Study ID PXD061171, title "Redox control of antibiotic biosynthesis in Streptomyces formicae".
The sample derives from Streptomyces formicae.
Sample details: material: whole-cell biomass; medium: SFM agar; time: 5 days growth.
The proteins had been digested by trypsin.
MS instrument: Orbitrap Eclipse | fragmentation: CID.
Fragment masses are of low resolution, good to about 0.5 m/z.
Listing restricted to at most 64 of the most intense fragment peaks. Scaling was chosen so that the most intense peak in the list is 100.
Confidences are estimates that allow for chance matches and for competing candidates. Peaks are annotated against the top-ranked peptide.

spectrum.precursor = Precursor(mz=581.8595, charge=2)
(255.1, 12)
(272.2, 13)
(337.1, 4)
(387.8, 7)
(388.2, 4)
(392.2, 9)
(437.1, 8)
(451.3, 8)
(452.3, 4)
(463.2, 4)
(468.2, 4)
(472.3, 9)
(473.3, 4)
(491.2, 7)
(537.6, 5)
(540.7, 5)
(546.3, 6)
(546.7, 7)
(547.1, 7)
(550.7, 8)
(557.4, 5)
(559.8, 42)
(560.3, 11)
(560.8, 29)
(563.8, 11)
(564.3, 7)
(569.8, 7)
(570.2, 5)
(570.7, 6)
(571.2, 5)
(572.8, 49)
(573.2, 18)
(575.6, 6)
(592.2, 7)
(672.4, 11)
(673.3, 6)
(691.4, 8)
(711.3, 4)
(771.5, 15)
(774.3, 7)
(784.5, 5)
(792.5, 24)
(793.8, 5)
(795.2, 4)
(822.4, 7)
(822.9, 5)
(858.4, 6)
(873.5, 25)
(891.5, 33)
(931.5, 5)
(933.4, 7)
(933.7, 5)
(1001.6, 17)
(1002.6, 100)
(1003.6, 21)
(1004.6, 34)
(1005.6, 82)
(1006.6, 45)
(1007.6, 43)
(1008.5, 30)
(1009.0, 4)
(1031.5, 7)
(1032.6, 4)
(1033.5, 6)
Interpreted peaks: 255.1 y2-NH3 | 272.2 y2 | 392.2 b1 | 472.3 y4 | 491.2 b2 | 564.3 a3 | 572.8 precursor-H2O++ | 592.2 b3 | 672.4 y6 | 691.4 b4 | 771.5 y7 | 792.5 b5 | 873.5 b6-H2O | 891.5 b6
Putative peptide: [TMTpro]-SVTVTVPR, probability 99%
PTMs: a TMTpro tag on the N-terminus; Elemental formula: C45[13C]7H92N12[15N]2O15; Precursor error: +0.2 ppm; Backbone bonds with an ion: 6 of 7; Order not fixed by the main ion series: P7-R8